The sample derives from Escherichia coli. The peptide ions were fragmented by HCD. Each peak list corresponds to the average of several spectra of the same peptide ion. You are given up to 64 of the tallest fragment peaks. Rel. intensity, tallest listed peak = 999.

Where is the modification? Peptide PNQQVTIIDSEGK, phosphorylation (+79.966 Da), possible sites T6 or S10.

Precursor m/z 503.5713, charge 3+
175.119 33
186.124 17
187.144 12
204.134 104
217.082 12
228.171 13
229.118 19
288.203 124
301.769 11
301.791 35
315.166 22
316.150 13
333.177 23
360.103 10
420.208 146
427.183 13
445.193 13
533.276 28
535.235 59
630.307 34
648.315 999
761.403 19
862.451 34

PNQQVT[Phospho]IIDSEGK, modified at T6. Fits T6, not S10: y4 at 420.208, y5 at 535.235 and y6 at 648.315.

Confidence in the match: very strong
Fragment assignments: 204.134 (y2), 333.177 (y3), 420.208 (y4), 535.235 (y5), 648.315 (y6), 761.403 (y7), 186.124 (y2-H2O), 315.166 (y3-H2O), 316.150 (y3-NH3), 630.307 (y6-H2O), 217.082 (internal SE), 229.118 (internal ID), 445.193 (internal IDSE)